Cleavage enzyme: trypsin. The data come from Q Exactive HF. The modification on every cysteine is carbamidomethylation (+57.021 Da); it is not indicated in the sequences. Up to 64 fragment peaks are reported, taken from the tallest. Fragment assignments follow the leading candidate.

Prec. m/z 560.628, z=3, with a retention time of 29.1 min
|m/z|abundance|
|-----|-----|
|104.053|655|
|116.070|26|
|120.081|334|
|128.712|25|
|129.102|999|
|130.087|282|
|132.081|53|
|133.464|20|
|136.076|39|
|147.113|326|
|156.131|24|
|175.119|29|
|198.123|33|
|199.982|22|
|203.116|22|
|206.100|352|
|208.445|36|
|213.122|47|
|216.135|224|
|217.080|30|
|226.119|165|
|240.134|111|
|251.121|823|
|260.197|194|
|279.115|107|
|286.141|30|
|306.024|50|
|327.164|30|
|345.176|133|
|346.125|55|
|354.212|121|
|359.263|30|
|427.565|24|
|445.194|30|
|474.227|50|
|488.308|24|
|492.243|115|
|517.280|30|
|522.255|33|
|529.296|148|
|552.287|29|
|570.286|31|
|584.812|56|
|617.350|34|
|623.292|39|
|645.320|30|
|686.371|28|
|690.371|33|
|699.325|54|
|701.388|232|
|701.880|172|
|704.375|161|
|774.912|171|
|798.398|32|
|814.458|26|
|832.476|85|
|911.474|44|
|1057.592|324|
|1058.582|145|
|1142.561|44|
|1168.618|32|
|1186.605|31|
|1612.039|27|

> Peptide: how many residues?
Its length is 14 residues.

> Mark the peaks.
147.11 (y1 +K), 260.20 (y2 +L), 359.26 (y3 +V), 488.31 (y4 +E), 617.35 (y5 +E), 704.38 (y6 +S), 832.48 (y7 +K), 1057.59 (y9 +PQ), 529.30 (y9^2), 701.39 (y12^2 +SKE), 774.91 (y13^2 +F), 279.12 (b2 +MF), 623.29 (b5 +SKE), 129.10 (y1-18), 130.09 (y1-17), 686.37 (y6-18), 814.46 (y7-18), 1168.62 (y10-18), 584.81 (y10-18^2), 251.12 (a2), 198.12 (int. PQ-28), 216.14 (int. SK), 217.08 (int. SE), 226.12 (int. PQ), 327.16 (int. SKE-18), 345.18 (int. SKE), 346.13 (int. SEE), 354.21 (int. PQK), 445.19 (int. SEEV), 492.24 (int. FSKE), 570.29 (int. PQKSE), 104.05 (imm M), 120.08 (imm F)

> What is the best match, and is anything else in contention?
1) MFSKEPQKSEEVLK (confident, 99%)

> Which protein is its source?
Glycine N-acyltransferase-like protein 1 (GLYATL1, Q969I3), residues 77 to 90.

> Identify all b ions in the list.
b2 and b5.